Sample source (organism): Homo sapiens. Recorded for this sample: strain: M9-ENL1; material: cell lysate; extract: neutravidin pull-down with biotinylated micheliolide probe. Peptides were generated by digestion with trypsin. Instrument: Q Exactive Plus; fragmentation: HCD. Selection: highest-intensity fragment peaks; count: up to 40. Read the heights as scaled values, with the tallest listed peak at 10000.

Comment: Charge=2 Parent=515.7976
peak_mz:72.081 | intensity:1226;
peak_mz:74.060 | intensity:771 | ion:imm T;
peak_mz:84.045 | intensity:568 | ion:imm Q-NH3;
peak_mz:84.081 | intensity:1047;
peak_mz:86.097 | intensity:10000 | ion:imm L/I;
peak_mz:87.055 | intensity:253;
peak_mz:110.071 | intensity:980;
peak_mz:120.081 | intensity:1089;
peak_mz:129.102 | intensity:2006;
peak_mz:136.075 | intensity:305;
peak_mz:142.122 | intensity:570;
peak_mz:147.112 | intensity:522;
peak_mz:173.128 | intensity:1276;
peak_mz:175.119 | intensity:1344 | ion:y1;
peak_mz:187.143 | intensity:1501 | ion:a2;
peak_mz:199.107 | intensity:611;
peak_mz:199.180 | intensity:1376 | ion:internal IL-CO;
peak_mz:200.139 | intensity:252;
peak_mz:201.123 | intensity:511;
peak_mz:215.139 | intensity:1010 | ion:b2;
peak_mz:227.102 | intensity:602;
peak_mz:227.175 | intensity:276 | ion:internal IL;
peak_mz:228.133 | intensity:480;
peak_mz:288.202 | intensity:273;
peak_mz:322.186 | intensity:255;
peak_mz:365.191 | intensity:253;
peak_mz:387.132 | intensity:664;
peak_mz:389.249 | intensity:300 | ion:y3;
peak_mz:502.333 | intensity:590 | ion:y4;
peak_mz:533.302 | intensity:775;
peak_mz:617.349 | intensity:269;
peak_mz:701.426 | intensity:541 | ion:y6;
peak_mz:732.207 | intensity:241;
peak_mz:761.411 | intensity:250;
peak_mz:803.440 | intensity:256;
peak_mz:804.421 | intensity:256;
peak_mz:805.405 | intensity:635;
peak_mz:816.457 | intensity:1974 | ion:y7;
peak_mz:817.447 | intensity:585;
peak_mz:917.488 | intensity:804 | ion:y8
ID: LTDAQILTR (firm)
Mass error: -1.2 ppm
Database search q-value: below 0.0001
Protein match: Replication factor C subunit 2 (RFC2, P35250)
Protein's organism: Homo sapiens
Precursor neutral mass: 1029.581 Da